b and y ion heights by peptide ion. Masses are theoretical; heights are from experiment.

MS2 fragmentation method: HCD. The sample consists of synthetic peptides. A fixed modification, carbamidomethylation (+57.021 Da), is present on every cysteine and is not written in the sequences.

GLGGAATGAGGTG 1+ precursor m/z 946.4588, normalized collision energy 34
mz 171.11 intens 13 b_2+
mz 177.09 intens 22 y_2+
mz 228.13 intens 19 b_3+
mz 234.11 intens 13 y_3+
mz 285.16 intens 26 b_4+
mz 291.13 intens 18 y_4+
mz 356.19 intens 68 b_5+
mz 362.17 intens 28 y_5+
mz 419.19 intens 51 y_6+
mz 427.23 intens 26 b_6+
mz 520.24 intens 100 y_7+
mz 528.28 intens 37 b_7+
mz 585.30 intens 31 b_8+
mz 591.27 intens 25 y_8+
mz 656.34 intens 22 b_9+
mz 662.31 intens 3 y_9+
mz 713.36 intens 7 b_10+
mz 719.33 intens 3 y_10+
mz 770.38 intens 6 b_11+
mz 776.35 intens 7 y_11+
mz 871.43 intens 4 b_12+

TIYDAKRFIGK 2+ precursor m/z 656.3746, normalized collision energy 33
mz 147.11 intens 10 y_1+
mz 204.13 intens 15 y_2+
mz 215.14 intens 33 b_2+
mz 317.22 intens 3 y_3+
mz 410.26 intens 12 y_7++
mz 467.78 intens 10 y_8++
mz 493.23 intens 2 b_4+
mz 549.31 intens 55 y_9++
mz 605.85 intens 7 y_10++
mz 620.39 intens 10 y_5+
mz 748.48 intens 11 y_6+
mz 819.52 intens 33 y_7+
mz 848.46 intens 3 b_7+
mz 934.55 intens 38 y_8+
mz 995.53 intens 4 b_8+
mz 1097.61 intens 100 y_9+
mz 1108.61 intens 5 b_9+
mz 1165.64 intens 3 b_10+

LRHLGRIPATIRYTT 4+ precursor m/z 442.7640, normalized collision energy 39
mz 120.07 intens 27 y_1+
mz 204.13 intens 6 b_3++
mz 221.11 intens 3 y_2+
mz 245.16 intens 12 b_6+++
mz 270.19 intens 24 b_2+
mz 282.85 intens 6 b_7+++
mz 315.20 intens 5 b_8+++
mz 338.88 intens 4 b_9+++
mz 367.23 intens 100 b_6++
mz 372.56 intens 2 b_10+++
mz 407.25 intens 20 b_3+
mz 423.77 intens 24 b_7++
mz 462.29 intens 30 b_12+++
mz 472.30 intens 4 b_8++
mz 507.82 intens 23 b_9++
mz 516.65 intens 4 b_13+++
mz 520.34 intens 4 b_4+
mz 540.28 intens 20 y_4+
mz 550.33 intens 5 b_14+++
mz 552.32 intens 5 y_14+++
mz 558.34 intens 16 b_10++
mz 577.36 intens 5 b_5+
mz 614.89 intens 7 b_11++
mz 624.86 intens 6 y_11++
mz 653.36 intens 20 y_5+
mz 681.40 intens 5 y_12++
mz 754.41 intens 11 y_6+
mz 825.45 intens 3 y_7+
mz 922.50 intens 4 y_8+

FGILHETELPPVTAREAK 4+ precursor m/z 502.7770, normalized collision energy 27
mz 147.11 intens 7 y_1+
mz 205.10 intens 9 b_2+
mz 218.15 intens 8 y_2+
mz 284.67 intens 1 b_5++
mz 318.18 intens 2 b_3+
mz 323.52 intens 19 y_9+++
mz 349.19 intens 3 b_6++
mz 436.25 intens 17 y_8++
mz 464.23 intens 6 b_8++
mz 480.93 intens 1 y_13+++
mz 484.78 intens 100 y_9++
mz 520.77 intens 8 b_9++
mz 526.61 intens 11 y_14+++
mz 541.32 intens 7 y_10++
mz 564.31 intens 19 y_15+++
mz 568.32 intens 3 b_5+
mz 569.30 intens 2 b_10++
mz 574.33 intens 1 y_5+
mz 602.00 intens 20 y_16+++
mz 605.84 intens 6 y_11++
mz 621.01 intens 81 y_17+++
mz 656.37 intens 6 y_12++
mz 675.38 intens 10 y_6+
mz 697.37 intens 3 b_6+
mz 720.89 intens 7 y_13++
mz 774.45 intens 3 y_7+
mz 789.42 intens 6 y_14++
mz 798.41 intens 2 b_7+
mz 871.50 intens 17 y_8+
mz 927.46 intens 12 b_8+
mz 968.55 intens 4 y_9+
mz 1040.54 intens 6 b_9+